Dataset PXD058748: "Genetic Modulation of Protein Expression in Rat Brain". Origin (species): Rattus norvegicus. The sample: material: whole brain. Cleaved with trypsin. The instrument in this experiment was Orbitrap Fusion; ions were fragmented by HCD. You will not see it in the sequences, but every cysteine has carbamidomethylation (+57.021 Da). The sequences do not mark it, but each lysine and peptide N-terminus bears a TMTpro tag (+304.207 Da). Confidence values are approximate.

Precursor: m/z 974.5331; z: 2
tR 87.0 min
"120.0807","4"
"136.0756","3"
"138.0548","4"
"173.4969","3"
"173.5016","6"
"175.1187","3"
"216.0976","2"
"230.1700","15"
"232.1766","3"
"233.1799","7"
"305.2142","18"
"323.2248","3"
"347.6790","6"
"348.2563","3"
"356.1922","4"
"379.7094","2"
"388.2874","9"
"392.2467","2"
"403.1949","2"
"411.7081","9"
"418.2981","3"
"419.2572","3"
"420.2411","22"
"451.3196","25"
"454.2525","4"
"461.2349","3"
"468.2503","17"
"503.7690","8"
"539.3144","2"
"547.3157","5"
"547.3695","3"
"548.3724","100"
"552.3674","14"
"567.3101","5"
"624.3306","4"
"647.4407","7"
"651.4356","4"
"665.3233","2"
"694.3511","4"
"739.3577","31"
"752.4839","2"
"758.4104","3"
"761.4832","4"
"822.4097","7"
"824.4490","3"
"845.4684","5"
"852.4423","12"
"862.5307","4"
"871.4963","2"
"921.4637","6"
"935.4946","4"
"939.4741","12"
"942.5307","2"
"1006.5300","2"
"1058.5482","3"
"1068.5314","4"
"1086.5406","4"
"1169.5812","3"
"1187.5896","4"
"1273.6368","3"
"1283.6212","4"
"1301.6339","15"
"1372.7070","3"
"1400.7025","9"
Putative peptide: DFGDLSFTNVPK (99%)
Monoisotopic mass: 1947.0599 Da
Share of listed intensity explained: 63%
Cleavages seen: 11 of 11
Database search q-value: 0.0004
Species: Rattus norvegicus
Precursor neutral mass: 1947.052 Da
Order taken from the database: none
Ions assigned: {"548.3724": "y2", "739.3577": "b4", "451.3196": "y1", "420.2411": "b1", "305.2142": "whole tag", "1301.6339": "b9", "852.4423": "b5", "939.4741": "b6", "1400.7025": "b10", "647.4407": "y3", "921.4637": "b6-H2O", "567.3101": "b2", "1086.5406": "b7", "120.0807": "imm(F)", "624.3306": "b3", "862.5307": "y5", "1187.5896": "b8", "1068.5314": "b7-H2O", "1283.6212": "b9-H2O", "761.4832": "y4", "1169.5812": "b8-H2O", "1273.6368": "a9", "824.4490": "a5", "1372.7070": "a10", "1058.5482": "a7", "539.3144": "a2", "216.0976": "internal-TN", "392.2467": "a1"}